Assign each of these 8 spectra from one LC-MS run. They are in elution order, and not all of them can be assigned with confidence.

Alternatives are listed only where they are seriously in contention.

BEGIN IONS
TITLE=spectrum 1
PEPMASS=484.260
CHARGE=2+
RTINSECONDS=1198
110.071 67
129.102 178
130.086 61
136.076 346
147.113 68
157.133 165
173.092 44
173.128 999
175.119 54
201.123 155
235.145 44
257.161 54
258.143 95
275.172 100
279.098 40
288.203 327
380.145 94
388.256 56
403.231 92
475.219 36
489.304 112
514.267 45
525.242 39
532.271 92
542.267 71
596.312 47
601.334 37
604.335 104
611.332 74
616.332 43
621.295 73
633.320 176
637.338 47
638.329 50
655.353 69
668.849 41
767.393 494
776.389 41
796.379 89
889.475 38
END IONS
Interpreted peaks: [(147.113, "y1 +K"), (275.172, "y2 +Q"), (388.256, "y3 +I"), (489.304, "y4 +T"), (604.335, "y5 +D"), (767.393, "y6 +Y"), (201.123, "b2 +SI"), (129.102, "y1-H2O"), (130.086, "y1-NH3"), (257.161, "y2-H2O"), (258.143, "y2-NH3"), (173.128, "a2"), (279.098, "internal YD"), (380.145, "internal YDT"), (136.076, "Imm-Y")]
Leading candidate: SIYDTIQK
Chance of being right: 0.99
Calculated monoisotopic mass: 966.5022 Da | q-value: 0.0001 | Taxon: Akkermansia muciniphila | Precursor neutral mass: 966.505 Da | Stretches of unproven order: S1-I2
Probably mixed in: NDGRVIYTEDLR [z=3] - y1 175.119, y2 288.203, y3 403.231, y4 532.271, b5 542.267, y5 633.320, b6 655.353, y6 796.379

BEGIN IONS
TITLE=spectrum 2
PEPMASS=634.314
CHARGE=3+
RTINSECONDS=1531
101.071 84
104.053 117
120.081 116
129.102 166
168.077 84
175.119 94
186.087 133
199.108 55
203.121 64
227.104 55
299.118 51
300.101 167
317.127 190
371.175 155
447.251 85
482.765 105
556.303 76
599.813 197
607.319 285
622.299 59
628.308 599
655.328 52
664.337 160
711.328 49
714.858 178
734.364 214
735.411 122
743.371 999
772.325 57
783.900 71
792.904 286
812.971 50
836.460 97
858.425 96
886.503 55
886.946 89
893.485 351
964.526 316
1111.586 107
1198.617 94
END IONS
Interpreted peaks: [(175.119, "y1 +R"), (607.319, "y5"), (735.411, "y6 +K"), (836.460, "y7 +T"), (893.485, "y8 +G"), (447.251, "y8^2"), (964.526, "y9 +A"), (482.765, "y9^2"), (1111.586, "y10 +F"), (556.303, "y10^2"), (1198.617, "y11 +S"), (599.813, "y11^2"), (664.337, "y12^2 +E"), (714.858, "y13^2 +T"), (743.371, "y14^2 +G"), (792.904, "y15^2 +V"), (858.425, "y16^2 +M"), (886.946, "y17^2 +G"), (186.087, "b2 +QG"), (317.127, "b3 +M"), (655.328, "y12-H2O^2"), (734.364, "y14-H2O^2"), (783.900, "y15-H2O^2"), (168.077, "b2-H2O"), (299.118, "b3-H2O"), (300.101, "b3-NH3"), (772.325, "b8-H2O"), (101.071, "a1"), (628.308, "parent-H2O^3"), (104.053, "Imm-M"), (120.081, "Imm-F")]
Leading candidate: QGMVGTESFAGTKGEFVR
Chance of being right: 0.99
Calculated monoisotopic mass: 1899.9149 Da | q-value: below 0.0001 | Taxon: Akkermansia muciniphila | Precursor neutral mass: 1899.920 Da | Stretches of unproven order: G14-V17

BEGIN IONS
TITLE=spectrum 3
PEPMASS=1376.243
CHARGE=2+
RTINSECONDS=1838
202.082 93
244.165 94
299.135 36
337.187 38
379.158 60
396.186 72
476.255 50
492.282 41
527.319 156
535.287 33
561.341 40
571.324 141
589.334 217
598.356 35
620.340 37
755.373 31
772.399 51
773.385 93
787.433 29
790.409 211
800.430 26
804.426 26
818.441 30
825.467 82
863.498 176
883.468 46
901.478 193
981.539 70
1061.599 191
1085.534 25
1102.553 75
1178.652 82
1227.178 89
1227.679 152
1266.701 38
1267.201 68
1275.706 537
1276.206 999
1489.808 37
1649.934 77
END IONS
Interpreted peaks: [(244.165, "y2 +PK"), (527.319, "y5 +PSV"), (598.356, "y6 +A"), (863.498, "y9 +PPA"), (1061.599, "y11 +PT"), (1649.934, "y17"), (825.467, "y17^2"), (981.539, "y21^2"), (1178.652, "y25^2"), (1227.178, "y26^2 +P"), (1275.706, "y27^2 +P"), (202.082, "b2 +SN"), (299.135, "b3 +P"), (396.186, "b4 +P"), (790.409, "b8"), (1102.553, "b12"), (1266.701, "y27-H2O^2"), (379.158, "b4-NH3"), (772.399, "b8-H2O"), (773.385, "b8-NH3"), (1085.534, "b12-NH3"), (337.187, "internal PPAA"), (492.282, "internal PPPSI"), (535.287, "internal PTPPAA"), (589.334, "internal PPPPSI"), (1227.679, "y26^2 M+1"), (1267.201, "y27-H2O^2 M+1"), (1276.206, "y27^2 M+1")]
Leading candidate: SNPPPPSIPGGTPPPPSIPTPPAAPSVPK
Chance of being right: 0.90
Calculated monoisotopic mass: 2750.4643 Da | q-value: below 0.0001 | Precursor neutral mass: 2750.471 Da | Stretches of unproven order: S1-N2, P5-I8, P9-T12, P13-I18, P19-T20, P21-A23, P25-V27, P28-K29

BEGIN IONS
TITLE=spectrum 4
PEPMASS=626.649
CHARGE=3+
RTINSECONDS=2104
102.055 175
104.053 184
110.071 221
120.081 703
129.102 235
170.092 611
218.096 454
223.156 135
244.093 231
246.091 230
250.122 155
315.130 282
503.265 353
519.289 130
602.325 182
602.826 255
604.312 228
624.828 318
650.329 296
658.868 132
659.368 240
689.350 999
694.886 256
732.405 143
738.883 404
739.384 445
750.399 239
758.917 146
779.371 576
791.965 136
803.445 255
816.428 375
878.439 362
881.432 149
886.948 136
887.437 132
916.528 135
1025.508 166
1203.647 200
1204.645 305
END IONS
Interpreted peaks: [(878.439, "y7"), (624.828, "y10^2 +EKI"), (102.055, "Imm-E"), (104.053, "Imm-M")]
Leading candidate: TPDNTTEKIKDLDTMR
Chance of being right: 0.60
Other contenders: something unlisted 0.40
Precursor neutral mass: 1876.925 Da
Probably mixed in: NMDQAISEALAKTPGVCK [z=3] - b2 246.091, y2 250.122, y5 503.265, y6 604.312, y7 732.405, y8 803.445, y9 916.528, y12 1203.647

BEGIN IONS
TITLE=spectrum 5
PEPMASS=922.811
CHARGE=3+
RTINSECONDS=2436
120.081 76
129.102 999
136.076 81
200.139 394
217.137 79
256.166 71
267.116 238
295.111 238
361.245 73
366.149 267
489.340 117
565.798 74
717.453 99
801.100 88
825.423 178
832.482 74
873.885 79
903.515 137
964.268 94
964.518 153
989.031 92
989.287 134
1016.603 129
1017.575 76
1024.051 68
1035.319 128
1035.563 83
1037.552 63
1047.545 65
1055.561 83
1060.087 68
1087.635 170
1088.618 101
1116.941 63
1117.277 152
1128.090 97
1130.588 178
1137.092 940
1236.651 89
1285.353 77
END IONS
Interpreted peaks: [(361.245, "y3 +TIK"), (489.340, "y4 +K"), (717.453, "y6 +LD"), (832.482, "y7 +D"), (903.515, "y8 +A"), (1016.603, "y9 +L"), (1087.635, "y10 +A"), (1024.051, "y19^2"), (1137.092, "y21^2 +PE"), (1236.651, "y23^2 +AK"), (295.111, "b2 +MY"), (366.149, "b3 +A"), (129.102, "y1-H2O"), (964.518, "y18-H2O^2"), (1128.090, "y21-H2O^2"), (267.116, "a2"), (200.139, "internal AK"), (256.166, "internal ALA"), (136.076, "Imm-Y")]
Leading candidate: MYAKPETMNAGDLEKALADLDKTIK
Chance of being right: 0.90
Calculated monoisotopic mass: 2765.3980 Da | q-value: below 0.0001 | Taxon: Akkermansia muciniphila | Precursor neutral mass: 2765.411 Da | Stretches of unproven order: M1-Y2, P5-E6, T7-K15, L20-D21, T23-K25

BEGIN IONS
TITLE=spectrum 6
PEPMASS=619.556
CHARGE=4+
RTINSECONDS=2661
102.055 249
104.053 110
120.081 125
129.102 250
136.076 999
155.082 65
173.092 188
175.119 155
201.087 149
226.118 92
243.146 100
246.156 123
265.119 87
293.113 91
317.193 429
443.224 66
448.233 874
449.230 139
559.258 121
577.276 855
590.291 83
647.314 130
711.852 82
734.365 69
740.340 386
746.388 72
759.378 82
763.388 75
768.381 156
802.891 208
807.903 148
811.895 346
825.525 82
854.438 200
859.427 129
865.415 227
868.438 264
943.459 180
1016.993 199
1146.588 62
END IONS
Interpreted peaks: [(175.119, "y1 +R"), (246.156, "y2 +A"), (317.193, "y3 +A"), (448.233, "y4 +M"), (577.276, "y5 +E"), (740.340, "y6 +Y"), (734.365, "y12^2"), (807.903, "y13^2 +F"), (865.415, "y14^2 +D"), (943.459, "y16^2 +GV"), (1016.993, "y17^2 +F"), (201.087, "b2 +AE"), (443.224, "b4 +NK"), (590.291, "b5 +F"), (647.314, "b6 +G"), (746.388, "b7 +V"), (768.381, "b13^2"), (811.895, "b14^2 +S"), (868.438, "b15^2 +L"), (759.378, "b13-H2O^2"), (802.891, "b14-H2O^2"), (859.427, "b15-H2O^2"), (173.092, "a2"), (243.146, "internal NK"), (265.119, "internal YE-CO"), (293.113, "internal YE"), (102.055, "Imm-E"), (104.053, "Imm-M"), (120.081, "Imm-F"), (136.076, "Imm-Y")]
Leading candidate: AENKFGVDFERIESLYEMAAR
Chance of being right: 0.99
Calculated monoisotopic mass: 2474.1900 Da | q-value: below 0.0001 | Taxon: Akkermansia muciniphila | Precursor neutral mass: 2474.195 Da | Stretches of unproven order: A1-E2, N3-K4, E10-E13

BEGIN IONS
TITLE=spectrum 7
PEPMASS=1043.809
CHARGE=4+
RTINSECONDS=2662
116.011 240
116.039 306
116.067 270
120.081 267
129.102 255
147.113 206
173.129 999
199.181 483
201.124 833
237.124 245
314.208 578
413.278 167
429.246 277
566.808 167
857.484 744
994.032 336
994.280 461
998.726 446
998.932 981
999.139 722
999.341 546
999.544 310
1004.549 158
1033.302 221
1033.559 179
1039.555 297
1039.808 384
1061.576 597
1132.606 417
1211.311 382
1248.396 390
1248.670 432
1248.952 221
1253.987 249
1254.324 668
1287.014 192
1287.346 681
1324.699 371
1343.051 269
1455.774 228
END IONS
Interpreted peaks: [(147.113, "y1 +K"), (857.484, "y8"), (429.246, "y8^2"), (1004.549, "y9 +F"), (1061.576, "y10 +G"), (1132.606, "y11 +A"), (566.808, "y11^2"), (1253.987, "y34^3"), (1287.014, "y35^3 +V"), (1324.699, "y36^3 +L"), (201.124, "b2 +TV"), (314.208, "b3 +L"), (413.278, "b4 +V"), (129.102, "y1-H2O"), (173.129, "a2"), (1039.555, "parent-NH3^4"), (120.081, "Imm-F"), (1039.808, "parent-NH3^4 M+1"), (1254.324, "y34^3 M+1"), (1287.346, "y35^3 M+1")]
Leading candidate: TVLVEWDETSPRPYSRLNLIQGTLGTLAGFPTRVAGEK
Chance of being right: 0.60
Other contenders: something unlisted 0.40
Precursor neutral mass: 4171.207 Da

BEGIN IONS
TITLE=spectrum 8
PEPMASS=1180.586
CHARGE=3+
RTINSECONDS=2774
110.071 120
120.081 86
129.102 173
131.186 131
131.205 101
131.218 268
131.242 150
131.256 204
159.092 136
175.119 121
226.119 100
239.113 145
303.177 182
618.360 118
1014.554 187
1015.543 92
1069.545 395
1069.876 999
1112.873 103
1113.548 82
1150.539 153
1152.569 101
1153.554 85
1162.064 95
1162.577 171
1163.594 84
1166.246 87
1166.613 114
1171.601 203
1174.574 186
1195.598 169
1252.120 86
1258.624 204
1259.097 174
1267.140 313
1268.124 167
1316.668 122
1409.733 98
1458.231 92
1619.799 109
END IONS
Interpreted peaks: [(175.119, "y1 +R"), (303.177, "y2 +Q"), (1113.548, "y8"), (1162.064, "y19^2"), (1267.140, "y21^2 +PI"), (1316.668, "y22^2 +V"), (1409.733, "y24^2 +SV"), (1069.545, "y27^3 +PQY"), (1153.554, "y19-NH3^2"), (1258.624, "y21-NH3^2"), (1174.574, "parent-H2O^3"), (120.081, "Imm-F"), (159.092, "Imm-W"), (1069.876, "y27^3 M+1")]
Leading candidate: GFEPQYSVVPIPGTSPARWVEEFYRQSEQR
Chance of being right: 0.60
Other contenders: something unlisted 0.40
Precursor neutral mass: 3538.736 Da

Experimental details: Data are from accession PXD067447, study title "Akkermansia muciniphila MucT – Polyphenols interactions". Material from Akkermansia muciniphila ATCC BAA-835 was analysed. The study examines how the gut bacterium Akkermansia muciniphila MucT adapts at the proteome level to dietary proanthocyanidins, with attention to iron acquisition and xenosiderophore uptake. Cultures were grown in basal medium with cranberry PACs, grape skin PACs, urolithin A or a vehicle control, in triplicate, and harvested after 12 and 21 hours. Protease used: trypsin. Note that the data were acquired on Orbitrap Exploris 480 with HCD fragmentation.